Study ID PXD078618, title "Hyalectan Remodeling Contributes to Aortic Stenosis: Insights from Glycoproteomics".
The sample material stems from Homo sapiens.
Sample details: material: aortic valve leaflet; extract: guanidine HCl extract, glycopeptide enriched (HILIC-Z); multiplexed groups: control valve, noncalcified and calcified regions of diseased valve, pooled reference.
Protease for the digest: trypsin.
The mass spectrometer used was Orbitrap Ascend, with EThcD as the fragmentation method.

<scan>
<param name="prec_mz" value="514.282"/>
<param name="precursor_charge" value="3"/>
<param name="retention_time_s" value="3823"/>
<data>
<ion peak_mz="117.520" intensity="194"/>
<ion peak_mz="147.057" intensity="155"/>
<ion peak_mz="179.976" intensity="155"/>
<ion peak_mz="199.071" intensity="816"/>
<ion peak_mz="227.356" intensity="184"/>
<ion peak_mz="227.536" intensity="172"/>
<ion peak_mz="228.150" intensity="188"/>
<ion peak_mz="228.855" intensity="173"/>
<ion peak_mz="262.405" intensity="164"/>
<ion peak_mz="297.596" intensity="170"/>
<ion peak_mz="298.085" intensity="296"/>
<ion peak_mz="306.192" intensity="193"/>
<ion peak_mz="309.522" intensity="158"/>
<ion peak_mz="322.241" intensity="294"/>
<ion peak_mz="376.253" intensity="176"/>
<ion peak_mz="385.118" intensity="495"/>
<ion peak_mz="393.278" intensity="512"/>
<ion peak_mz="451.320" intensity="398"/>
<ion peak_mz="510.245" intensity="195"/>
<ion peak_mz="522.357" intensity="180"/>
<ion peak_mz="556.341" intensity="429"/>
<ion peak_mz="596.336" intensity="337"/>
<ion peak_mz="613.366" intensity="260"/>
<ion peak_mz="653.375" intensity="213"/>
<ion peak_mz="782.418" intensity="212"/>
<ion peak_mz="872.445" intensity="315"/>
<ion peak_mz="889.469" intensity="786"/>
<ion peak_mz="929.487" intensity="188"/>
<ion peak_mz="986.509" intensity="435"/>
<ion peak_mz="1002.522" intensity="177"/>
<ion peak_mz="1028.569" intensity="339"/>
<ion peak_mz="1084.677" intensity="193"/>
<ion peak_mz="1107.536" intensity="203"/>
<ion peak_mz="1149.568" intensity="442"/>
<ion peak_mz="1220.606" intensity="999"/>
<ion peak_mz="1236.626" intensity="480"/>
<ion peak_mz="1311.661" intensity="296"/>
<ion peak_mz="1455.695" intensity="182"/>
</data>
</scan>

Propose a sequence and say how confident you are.
[TMTpro]-AYGFEM[Oxidation]AK[TMTpro] (very high, 99%)

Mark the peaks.
889.469: c5, 393.278: c1, 1149.568: z7, 986.509: z6, 556.341: c2, 451.320: y1, 596.336: b3, 872.445: b5, 613.366: c3, 653.375: z3, 782.418: z4, 1107.536: c7, 929.487: z5, 522.357: y2, 1002.522: y6, 376.253: b1